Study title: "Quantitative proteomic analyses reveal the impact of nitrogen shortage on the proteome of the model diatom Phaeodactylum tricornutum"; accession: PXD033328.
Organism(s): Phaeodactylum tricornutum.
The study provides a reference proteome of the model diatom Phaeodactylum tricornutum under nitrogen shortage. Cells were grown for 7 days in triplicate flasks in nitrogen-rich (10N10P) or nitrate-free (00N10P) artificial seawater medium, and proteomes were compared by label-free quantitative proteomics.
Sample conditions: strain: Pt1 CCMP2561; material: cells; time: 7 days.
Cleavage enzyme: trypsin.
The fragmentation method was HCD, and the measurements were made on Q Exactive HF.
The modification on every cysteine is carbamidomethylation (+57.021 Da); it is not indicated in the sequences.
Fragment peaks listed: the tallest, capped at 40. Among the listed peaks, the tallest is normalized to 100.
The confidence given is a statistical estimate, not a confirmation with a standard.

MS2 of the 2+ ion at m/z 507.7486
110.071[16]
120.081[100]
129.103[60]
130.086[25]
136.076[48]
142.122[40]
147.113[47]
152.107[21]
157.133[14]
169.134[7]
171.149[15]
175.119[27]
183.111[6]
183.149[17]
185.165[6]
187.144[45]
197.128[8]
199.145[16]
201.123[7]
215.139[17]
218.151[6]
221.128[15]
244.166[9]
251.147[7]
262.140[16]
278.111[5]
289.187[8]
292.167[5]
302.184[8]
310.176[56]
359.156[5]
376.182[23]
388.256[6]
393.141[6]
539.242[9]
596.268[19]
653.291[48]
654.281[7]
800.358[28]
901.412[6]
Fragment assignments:
120.08  F immonium
129.10  y1-H2O
130.09  y1-NH3
136.08  Y immonium
147.11  y1
187.14  a2
197.13  b2-H2O
215.14  b2
262.14  y2
359.16  y3-NH3
376.18  y3
393.14  internal YND
539.24  y4
596.27  y5
653.29  y6
800.36  y7
901.41  y8
Possible identities:
1. LTFGGYNDK 99%
PTMs: none; Molecular formula: C46H67N11O15; Precursor error: +0.8 ppm; Matched intensity: 61%; Source protein: Insulysin (PHATRDRAFT_18335, B7FT30)